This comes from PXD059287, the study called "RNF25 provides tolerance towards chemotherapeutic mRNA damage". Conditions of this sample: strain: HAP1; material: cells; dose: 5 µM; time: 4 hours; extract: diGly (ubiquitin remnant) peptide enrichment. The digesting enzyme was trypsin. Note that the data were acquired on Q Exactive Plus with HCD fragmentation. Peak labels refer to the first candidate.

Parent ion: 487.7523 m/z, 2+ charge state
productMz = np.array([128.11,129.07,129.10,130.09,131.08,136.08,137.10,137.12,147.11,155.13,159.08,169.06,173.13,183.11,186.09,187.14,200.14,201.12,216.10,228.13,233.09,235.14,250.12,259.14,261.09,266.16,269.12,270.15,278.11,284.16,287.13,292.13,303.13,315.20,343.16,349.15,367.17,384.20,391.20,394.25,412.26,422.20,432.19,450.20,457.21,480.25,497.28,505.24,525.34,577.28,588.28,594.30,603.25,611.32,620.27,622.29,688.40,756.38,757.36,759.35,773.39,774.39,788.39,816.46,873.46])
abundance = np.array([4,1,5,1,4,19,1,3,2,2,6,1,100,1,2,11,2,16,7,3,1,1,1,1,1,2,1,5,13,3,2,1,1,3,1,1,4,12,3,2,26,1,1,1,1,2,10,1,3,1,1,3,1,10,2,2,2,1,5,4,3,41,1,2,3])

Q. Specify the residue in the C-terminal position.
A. K, that is, lysine.

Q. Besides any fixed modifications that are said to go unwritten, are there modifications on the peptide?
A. Yes: a heavy SILAC label on K8.

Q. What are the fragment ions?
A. 155.13: y1 +K(+8.01), 270.15: y2 +D, 384.20: y3 +N, 497.28: y4 +L, 611.32: y5 +N, 774.39: y6 +Y, 873.46: y7 +V, 201.12: b2 +TV, 137.12: y1-H2O, 367.17: y3-NH3, 480.25: y4-NH3, 594.30: y5-NH3, 756.38: y6-H2O, 757.36: y6-NH3, 183.11: b2-H2O, 173.13: a2, 200.14: internal NL-CO, 228.13: internal NL, 250.12: internal YN-CO, 278.11: internal YN, 343.16: internal LND, 391.20: internal YNL, 505.24: internal YNLN, 136.08: imm Y

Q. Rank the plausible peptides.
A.
#1 TVYNLNDK(+8.01) (0.90)

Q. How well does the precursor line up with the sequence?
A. m/z calculated: 487.7553. Resulting error: -6.1 ppm.